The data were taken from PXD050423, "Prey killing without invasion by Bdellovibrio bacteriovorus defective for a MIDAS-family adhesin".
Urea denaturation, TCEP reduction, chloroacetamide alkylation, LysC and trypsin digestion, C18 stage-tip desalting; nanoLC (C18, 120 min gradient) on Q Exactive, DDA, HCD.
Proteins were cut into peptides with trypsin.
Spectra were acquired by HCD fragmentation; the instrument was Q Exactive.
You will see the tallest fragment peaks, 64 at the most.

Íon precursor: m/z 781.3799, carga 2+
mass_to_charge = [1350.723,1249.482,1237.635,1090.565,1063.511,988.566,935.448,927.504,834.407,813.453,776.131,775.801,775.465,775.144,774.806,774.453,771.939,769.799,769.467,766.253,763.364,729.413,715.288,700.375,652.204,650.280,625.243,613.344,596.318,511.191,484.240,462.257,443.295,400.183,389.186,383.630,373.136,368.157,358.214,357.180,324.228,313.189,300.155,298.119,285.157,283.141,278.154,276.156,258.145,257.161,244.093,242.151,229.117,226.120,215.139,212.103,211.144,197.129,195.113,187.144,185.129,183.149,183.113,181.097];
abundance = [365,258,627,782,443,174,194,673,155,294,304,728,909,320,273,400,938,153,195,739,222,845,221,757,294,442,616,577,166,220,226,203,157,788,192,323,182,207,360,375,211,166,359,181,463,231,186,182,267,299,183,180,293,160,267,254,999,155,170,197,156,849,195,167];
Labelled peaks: 257.161 is a_3; 278.154 is y_2; 285.157 is b_3; 389.186 is y_3-H2O; 400.183 is b_4; 650.280 is y_5; 763.364 is y_6; 834.407 is y_7; 935.448 is y_8; 1063.511 is y_10
Peptide: [+43.0058]-GALDVGATAINEEMK [35%]
Measured neutral mass: 1560.745 Da